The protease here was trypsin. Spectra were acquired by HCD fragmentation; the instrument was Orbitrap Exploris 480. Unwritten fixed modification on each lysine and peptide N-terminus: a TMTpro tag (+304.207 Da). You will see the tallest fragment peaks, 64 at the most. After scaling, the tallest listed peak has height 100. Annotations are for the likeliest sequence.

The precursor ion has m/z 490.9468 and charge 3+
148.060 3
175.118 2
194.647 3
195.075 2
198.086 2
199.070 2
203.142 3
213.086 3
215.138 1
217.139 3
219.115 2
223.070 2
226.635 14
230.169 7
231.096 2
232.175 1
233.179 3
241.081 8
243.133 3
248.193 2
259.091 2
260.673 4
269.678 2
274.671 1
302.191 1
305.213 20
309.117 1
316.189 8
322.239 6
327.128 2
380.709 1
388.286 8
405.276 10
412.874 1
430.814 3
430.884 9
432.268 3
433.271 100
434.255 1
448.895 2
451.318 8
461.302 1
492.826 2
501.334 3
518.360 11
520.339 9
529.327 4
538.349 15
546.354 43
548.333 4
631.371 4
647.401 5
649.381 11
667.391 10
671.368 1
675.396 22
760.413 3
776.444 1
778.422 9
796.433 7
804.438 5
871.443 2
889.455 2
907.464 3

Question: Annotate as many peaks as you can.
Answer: [(215.138, "int LE-28"), (231.096, "int EE-28"), (241.081, "int EE-18"), (243.133, "int LE"), (259.091, "int EE"), (260.673, "y2-18^2"), (269.678, "y2^2"), (305.213, "whole tag"), (405.276, "a1"), (433.271, "b1"), (451.318, "y1"), (518.360, "a2"), (520.339, "y2-18"), (529.327, "b2-17"), (538.349, "y2"), (546.354, "b2"), (647.401, "a3"), (649.381, "y3-18"), (667.391, "y3"), (675.396, "b3"), (776.444, "a4"), (778.422, "y4-18"), (796.433, "y4"), (804.438, "b4"), (907.464, "y5-18")]

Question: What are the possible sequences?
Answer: {"QLEEESK": "firm, 99%"}

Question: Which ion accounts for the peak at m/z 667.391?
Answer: What appears at m/z 667.391 is y3, namely the last 3 residues (ESK), charge 1+.

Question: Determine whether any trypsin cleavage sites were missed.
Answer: No missed sites.

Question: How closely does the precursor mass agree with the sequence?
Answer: m/z calculated: 490.9480. Resulting error: -2.5 ppm.